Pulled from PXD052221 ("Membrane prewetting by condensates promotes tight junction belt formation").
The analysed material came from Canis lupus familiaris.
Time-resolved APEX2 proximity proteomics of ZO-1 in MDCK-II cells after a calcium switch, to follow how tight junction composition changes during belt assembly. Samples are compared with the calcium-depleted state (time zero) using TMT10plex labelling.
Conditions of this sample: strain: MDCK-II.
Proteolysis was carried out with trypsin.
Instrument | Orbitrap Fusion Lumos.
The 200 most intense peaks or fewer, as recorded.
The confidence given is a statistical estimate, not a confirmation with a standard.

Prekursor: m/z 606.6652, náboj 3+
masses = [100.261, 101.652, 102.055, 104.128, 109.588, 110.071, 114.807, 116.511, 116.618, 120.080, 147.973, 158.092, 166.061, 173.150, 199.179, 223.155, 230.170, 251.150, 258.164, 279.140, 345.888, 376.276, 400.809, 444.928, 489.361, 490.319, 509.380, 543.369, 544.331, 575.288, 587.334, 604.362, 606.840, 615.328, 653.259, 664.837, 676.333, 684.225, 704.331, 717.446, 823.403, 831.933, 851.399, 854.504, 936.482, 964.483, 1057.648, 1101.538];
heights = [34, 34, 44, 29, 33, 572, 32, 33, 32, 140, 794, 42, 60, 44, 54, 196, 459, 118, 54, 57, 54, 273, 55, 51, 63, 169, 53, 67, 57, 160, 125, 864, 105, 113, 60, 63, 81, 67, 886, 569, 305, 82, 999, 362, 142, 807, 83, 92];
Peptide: [+229.1629]-SEEEFIHINNK[+229.1629], 99%
Theoretical neutral mass: 1816.9725 Da | Precursor mass error: +0.7 ppm | Matched intensity: 77% | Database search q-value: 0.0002 | Protein: Lysine--tRNA ligase (KARS1, A0A8C0S9D2) | Observed mass: 1816.974 Da
Identified fragments:
- 102.055: immonium E
- 110.071: immonium H
- 120.080: immonium F
- 223.155: IH-CO internal
- 230.170: whole tag
- 251.150: IH internal
- 376.276: y_1
- 490.319: y_2
- 575.288: b_3
- 587.334: y_3-NH3
- 604.362: y_3
- 664.837: b_9^2
- 676.333: a_4
- 704.331: b_4
- 717.446: y_4
- 823.403: a_5
- 851.399: b_5
- 854.504: y_5
- 936.482: a_6
- 964.483: b_6
- 1101.538: b_7